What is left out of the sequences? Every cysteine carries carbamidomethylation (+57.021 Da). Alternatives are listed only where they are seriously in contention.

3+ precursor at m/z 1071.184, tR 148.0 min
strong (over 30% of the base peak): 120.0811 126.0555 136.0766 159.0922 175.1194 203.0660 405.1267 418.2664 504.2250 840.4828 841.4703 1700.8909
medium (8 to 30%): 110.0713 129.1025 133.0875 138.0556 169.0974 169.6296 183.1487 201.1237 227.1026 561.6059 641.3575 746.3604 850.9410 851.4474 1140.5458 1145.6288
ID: SDSDIFTPYGWLEPWSGQPAHPPLN[Deamidated]LSAK
Certainty: 0.55
Close rivals: none
Observed mass: 3210.530 Da
Fragment ions: 110.0713 (Imm-H) | 120.0811 (Imm-F) | 129.1025 (y1-H2O) | 136.0766 (Imm-Y) | 159.0922 (Imm-W) | 169.0974 (int PA) | 201.1237 (y2-NH3) | 203.0660 (b2) | 227.1026 (int EP) | 405.1267 (b4) | 418.2664 (y4) | 504.2250 (int PYGW) | 840.4828 (y8) | 850.9410 (y16++) | 851.4474 (y16++ isotope) | 1145.6288 (y11) | 1700.8909 (y16)

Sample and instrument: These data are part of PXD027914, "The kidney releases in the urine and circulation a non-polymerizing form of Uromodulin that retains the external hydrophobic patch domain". organism=Homo sapiens. Recorded for this sample: material: urine; method: Orbitrap Exploris 480, FAIMS 3 compensation voltages, 180 min gradient. Cleaved with trypsin. Fragmentation: HCD.